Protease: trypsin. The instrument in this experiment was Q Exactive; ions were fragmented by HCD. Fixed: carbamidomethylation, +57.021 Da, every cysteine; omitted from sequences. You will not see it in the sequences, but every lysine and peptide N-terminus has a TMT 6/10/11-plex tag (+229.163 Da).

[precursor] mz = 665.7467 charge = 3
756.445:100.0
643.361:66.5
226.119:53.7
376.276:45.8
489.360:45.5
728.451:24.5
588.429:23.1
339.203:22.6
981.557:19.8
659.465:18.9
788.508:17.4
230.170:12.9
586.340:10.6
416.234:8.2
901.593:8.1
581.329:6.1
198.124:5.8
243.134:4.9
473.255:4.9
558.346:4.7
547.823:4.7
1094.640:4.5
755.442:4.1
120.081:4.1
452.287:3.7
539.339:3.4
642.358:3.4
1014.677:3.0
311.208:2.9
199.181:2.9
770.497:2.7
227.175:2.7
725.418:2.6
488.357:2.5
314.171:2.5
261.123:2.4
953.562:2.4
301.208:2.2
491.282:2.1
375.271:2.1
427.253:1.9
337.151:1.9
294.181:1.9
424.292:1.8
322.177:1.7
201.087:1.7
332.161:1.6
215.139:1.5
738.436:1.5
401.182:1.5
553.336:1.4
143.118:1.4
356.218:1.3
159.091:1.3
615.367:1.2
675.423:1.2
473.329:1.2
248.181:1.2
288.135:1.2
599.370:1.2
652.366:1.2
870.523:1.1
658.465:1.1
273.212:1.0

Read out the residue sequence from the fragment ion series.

The precursor ion (m/z 665.7467, charge 3+) has a neutral mass of 1994.218 Da.

Starting from water plus a proton (19.018), the y series reads from the C-terminus:
y1 376.276: +357.258 = K(+229.16)
y2 489.360: +113.084 = L/I
y3 588.429: +99.069 = V
y4 659.465: +71.036 = A
y5 788.508: +129.043 = E
y6 901.593: +113.085 = L/I
y7 1014.677: +113.084 = L/I
Mass difference, last y ion to MH+: 980.55 = a gap, not read here

The b ions, taken from the N-terminus, build up from a proton (1.007):
b1 301.208: +300.201 = A with the terminal +229.16
b2 416.234: +115.026 = D
b3 473.255: +57.021 = G
b4 586.340: +113.085 = L/I
b5 643.361: +57.021 = G
b6 756.445: +113.084 = L/I
b8 981.557: +225.112 = possibly P + Q (order not shown)
b9 1094.640: +113.083 = L/I

What the steps support is ADGLGL[gap 225.112]LLEAVLK; they leave the rest open. Each L may be isoleucine.

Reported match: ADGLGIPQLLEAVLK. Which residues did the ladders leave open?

PQ weighs 225.111, for the gap of 225.112.
The peptide's calculated mass is 1994.218 Da.

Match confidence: confident, 99%
Marked peaks:
y1	376.276
y2	489.360
y3	588.429
y4	659.465
y5	788.508
y6	901.593
y7	1014.677
b1	301.208
b2	416.234
b3	473.255
b4	586.340
b5	643.361
b6	756.445
b8	981.557
b9	1094.640
y5-H2O	770.497
b6-H2O	738.436
a1	273.212
a4	558.346
a5	615.367
a6	728.451
a8	953.562
int. PQ-CO	198.124
int. LL-CO	199.181
int. EA	201.087
int. LE-CO	215.139
int. PQ	226.119
int. LL	227.175
int. LE	243.134
int. LEA	314.171
int. IPQ	339.203
int. LLE	356.218
int. LLEA	427.253
int. IPQL	452.287
int. PQLLE	581.329
int. PQLLEA	652.366
cleaved tag	230.170